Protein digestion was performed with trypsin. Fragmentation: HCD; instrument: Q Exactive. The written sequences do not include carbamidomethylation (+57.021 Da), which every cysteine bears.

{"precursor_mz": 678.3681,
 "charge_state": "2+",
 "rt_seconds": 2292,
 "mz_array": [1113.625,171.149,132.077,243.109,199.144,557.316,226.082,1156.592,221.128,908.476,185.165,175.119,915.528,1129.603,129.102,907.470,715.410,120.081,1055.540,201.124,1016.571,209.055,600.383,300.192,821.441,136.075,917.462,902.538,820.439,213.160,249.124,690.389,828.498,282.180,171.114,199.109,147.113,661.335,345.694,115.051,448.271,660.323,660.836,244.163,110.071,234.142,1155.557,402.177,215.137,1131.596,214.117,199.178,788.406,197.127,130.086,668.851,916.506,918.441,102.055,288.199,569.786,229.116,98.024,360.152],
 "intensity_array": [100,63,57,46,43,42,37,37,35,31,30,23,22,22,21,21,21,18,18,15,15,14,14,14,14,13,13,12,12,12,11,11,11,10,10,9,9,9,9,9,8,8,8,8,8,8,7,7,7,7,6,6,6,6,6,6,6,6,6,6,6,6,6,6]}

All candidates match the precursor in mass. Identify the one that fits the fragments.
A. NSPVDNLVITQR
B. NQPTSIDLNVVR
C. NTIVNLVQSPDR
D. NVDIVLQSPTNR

B; NQPTSIDLNVVR.

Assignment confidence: confident
Explained peaks: y1 at 175.119, b2-17 at 226.082, b2 at 243.109, y10(2+) at 557.316, y5 at 600.383, y6 at 715.410, y7 at 828.498, y8 at 915.528, y9 at 1016.571, y10 at 1113.625